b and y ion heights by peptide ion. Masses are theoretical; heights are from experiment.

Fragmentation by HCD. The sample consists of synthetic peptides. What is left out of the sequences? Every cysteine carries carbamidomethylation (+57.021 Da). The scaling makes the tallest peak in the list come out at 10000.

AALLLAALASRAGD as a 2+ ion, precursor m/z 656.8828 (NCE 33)
peak_mz 134.045, height 600, label y1
peak_mz 143.081, height 600, label b2
peak_mz 256.166, height 7402, label b3
peak_mz 369.250, height 5698, label b4
peak_mz 418.204, height 2500, label y4
peak_mz 482.334, height 1899, label b5
peak_mz 505.237, height 5298, label y5
peak_mz 553.371, height 2300, label b6
peak_mz 576.274, height 5200, label y6
peak_mz 624.408, height 1700, label b7
peak_mz 689.358, height 4199, label y7
peak_mz 737.492, height 500, label b8
peak_mz 760.395, height 7402, label y8
peak_mz 831.432, height 10000, label y9
peak_mz 944.516, height 6201, label y10
peak_mz 1051.662, height 400, label b11
peak_mz 1057.600, height 1899, label y11

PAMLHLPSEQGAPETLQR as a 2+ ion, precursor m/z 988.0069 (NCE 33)
peak_mz 169.097, height 931, label b2
peak_mz 175.119, height 804, label y1
peak_mz 300.138, height 1754, label b3
peak_mz 413.222, height 668, label b4
peak_mz 550.281, height 3384, label b5
peak_mz 663.365, height 2532, label b6
peak_mz 743.405, height 587, label y6
peak_mz 781.900, height 421, label y14^2+
peak_mz 871.463, height 334, label y8
peak_mz 999.522, height 459, label y9
peak_mz 1215.596, height 355, label y11
peak_mz 1232.609, height 266, label b12
peak_mz 1312.649, height 10000, label y12
peak_mz 1425.733, height 1799, label y13
peak_mz 1562.792, height 541, label y14

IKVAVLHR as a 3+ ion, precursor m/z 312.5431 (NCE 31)
peak_mz 156.593, height 700, label y2^2+
peak_mz 175.119, height 4099, label y1
peak_mz 213.135, height 300, label y3^2+
peak_mz 242.186, height 400, label b2
peak_mz 262.669, height 600, label y4^2+
peak_mz 298.187, height 1000, label y5^2+
peak_mz 312.178, height 4800, label y2
peak_mz 347.722, height 400, label y6^2+
peak_mz 411.769, height 400, label y7^2+
peak_mz 412.292, height 200, label b4
peak_mz 425.262, height 5000, label y3
peak_mz 511.360, height 200, label b5
peak_mz 524.330, height 3899, label y4
peak_mz 595.367, height 10000, label y5
peak_mz 694.436, height 3701, label y6

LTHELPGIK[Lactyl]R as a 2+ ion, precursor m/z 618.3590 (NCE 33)
peak_mz 175.119, height 1212, label y1
peak_mz 215.139, height 498, label b2
peak_mz 321.700, height 151, label y5^2+
peak_mz 352.198, height 1288, label b3
peak_mz 375.235, height 206, label y2
peak_mz 481.241, height 2620, label b4
peak_mz 511.293, height 4692, label y8^2+
peak_mz 531.303, height 166, label b9^2+
peak_mz 545.341, height 546, label y4
peak_mz 561.817, height 1066, label y9^2+
peak_mz 594.325, height 865, label b5
peak_mz 642.393, height 10000, label y5
peak_mz 755.477, height 4287, label y6
peak_mz 884.520, height 5000, label y7
peak_mz 1021.579, height 1133, label y8

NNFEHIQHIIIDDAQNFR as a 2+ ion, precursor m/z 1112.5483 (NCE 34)
peak_mz 175.119, height 2766, label y1
peak_mz 229.093, height 3701, label b2
peak_mz 322.187, height 595, label y2
peak_mz 376.162, height 3169, label b3
peak_mz 436.230, height 919, label y3
peak_mz 505.204, height 2098, label b4
peak_mz 564.289, height 315, label y4
peak_mz 567.278, height 317, label b9^2+
peak_mz 635.326, height 10000, label y5
peak_mz 642.263, height 8281, label b5
peak_mz 750.353, height 7280, label y6
peak_mz 755.347, height 4124, label b6
peak_mz 860.450, height 1342, label y14^2+
peak_mz 865.380, height 2715, label y7
peak_mz 883.406, height 2717, label b7
peak_mz 978.464, height 3096, label y8
peak_mz 998.505, height 532, label y16^2+
peak_mz 1020.465, height 2316, label b8
peak_mz 1091.548, height 6992, label y9
peak_mz 1133.549, height 1681, label b9
peak_mz 1204.632, height 5073, label y10
peak_mz 1246.633, height 1124, label b10
peak_mz 1341.691, height 6860, label y11
peak_mz 1469.750, height 6113, label y12
peak_mz 1474.744, height 493, label b12
peak_mz 1582.834, height 3784, label y13
peak_mz 1719.893, height 490, label y14

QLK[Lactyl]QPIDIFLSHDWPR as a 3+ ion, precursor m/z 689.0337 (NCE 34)
peak_mz 175.119, height 3157, label y1
peak_mz 242.150, height 2126, label b2
peak_mz 272.172, height 2866, label y2
peak_mz 334.192, height 401, label b5^2+
peak_mz 355.672, height 878, label y5^2+
peak_mz 399.188, height 1586, label y6^2+
peak_mz 442.266, height 2771, label b3
peak_mz 455.730, height 656, label y7^2+
peak_mz 458.251, height 7642, label y3
peak_mz 529.264, height 1584, label y8^2+
peak_mz 570.325, height 770, label b4
peak_mz 573.278, height 2610, label y4
peak_mz 585.806, height 726, label y9^2+
peak_mz 643.320, height 1660, label y10^2+
peak_mz 667.377, height 398, label b5
peak_mz 699.862, height 1066, label y11^2+
peak_mz 710.337, height 3672, label y5
peak_mz 748.388, height 5288, label y12^2+
peak_mz 797.369, height 10000, label y6
peak_mz 910.453, height 6240, label y7
peak_mz 1057.521, height 7061, label y8
peak_mz 1170.605, height 2910, label y9
peak_mz 1285.632, height 4116, label y10
peak_mz 1398.716, height 842, label y11
peak_mz 1495.769, height 2625, label y12

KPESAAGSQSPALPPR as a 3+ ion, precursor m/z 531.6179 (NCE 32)
peak_mz 175.119, height 700, label y1
peak_mz 185.116, height 900, label y3^2+
peak_mz 226.155, height 400, label b2
peak_mz 241.658, height 100, label y4^2+
peak_mz 272.172, height 400, label y2
peak_mz 292.656, height 200, label b6^2+
peak_mz 321.166, height 200, label b7^2+
peak_mz 325.703, height 5098, label y6^2+
peak_mz 355.198, height 300, label b3
peak_mz 364.682, height 600, label b8^2+
peak_mz 369.224, height 7100, label y3
peak_mz 428.712, height 200, label b9^2+
peak_mz 442.230, height 100, label b4
peak_mz 472.228, height 800, label b10^2+
peak_mz 482.309, height 2700, label y4
peak_mz 513.267, height 700, label b5
peak_mz 520.754, height 200, label b11^2+
peak_mz 553.346, height 2900, label y5
peak_mz 556.273, height 200, label b12^2+
peak_mz 584.304, height 1200, label b6
peak_mz 641.325, height 1899, label b7
peak_mz 650.398, height 10000, label y6
peak_mz 728.357, height 1700, label b8
peak_mz 737.430, height 2300, label y7
peak_mz 856.416, height 1700, label b9
peak_mz 865.489, height 200, label y8
peak_mz 943.448, height 1801, label b10
peak_mz 1111.538, height 500, label b12
peak_mz 1224.622, height 100, label b13

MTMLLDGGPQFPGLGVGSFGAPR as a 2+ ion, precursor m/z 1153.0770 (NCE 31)
peak_mz 175.119, height 300, label y1
peak_mz 233.095, height 1000, label b2
peak_mz 272.172, height 1801, label y2
peak_mz 343.209, height 400, label y3
peak_mz 364.136, height 1899, label b3
peak_mz 400.230, height 1000, label y4
peak_mz 477.220, height 1300, label b4
peak_mz 547.299, height 500, label y5
peak_mz 590.304, height 300, label b5
peak_mz 631.338, height 100, label y13^2+
peak_mz 634.331, height 400, label y6
peak_mz 691.352, height 1899, label y7
peak_mz 705.331, height 200, label b6
peak_mz 743.894, height 200, label y15^2+
peak_mz 790.421, height 500, label y8
peak_mz 819.374, height 300, label b8
peak_mz 847.442, height 2100, label y9
peak_mz 960.526, height 300, label y10
peak_mz 1017.548, height 600, label y11
peak_mz 1044.485, height 300, label b10
peak_mz 1114.600, height 10000, label y12
peak_mz 1191.554, height 300, label b11
peak_mz 1261.669, height 1600, label y13
peak_mz 1389.727, height 200, label y14
peak_mz 1486.780, height 2400, label y15
peak_mz 1543.802, height 800, label y16
peak_mz 1600.823, height 1801, label y17
peak_mz 1715.850, height 1500, label y18
peak_mz 1828.934, height 400, label y19

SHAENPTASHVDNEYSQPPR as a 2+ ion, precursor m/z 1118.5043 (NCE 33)
peak_mz 175.119, height 3086, label y1
peak_mz 225.098, height 8999, label b2
peak_mz 272.172, height 10000, label y2
peak_mz 296.135, height 5854, label b3
peak_mz 369.224, height 5679, label y3
peak_mz 425.178, height 4180, label b4
peak_mz 539.221, height 7524, label b5
peak_mz 584.315, height 1891, label y5
peak_mz 849.398, height 3931, label y15^2+
peak_mz 990.464, height 6294, label y8
peak_mz 1006.459, height 2546, label y18^2+
peak_mz 1105.491, height 6104, label y9
peak_mz 1204.559, height 3784, label y10
peak_mz 1341.618, height 5601, label y11
peak_mz 1428.650, height 8047, label y12
peak_mz 1499.687, height 3247, label y13
peak_mz 1600.735, height 2324, label y14
peak_mz 1697.788, height 9688, label y15
peak_mz 1811.831, height 3284, label y16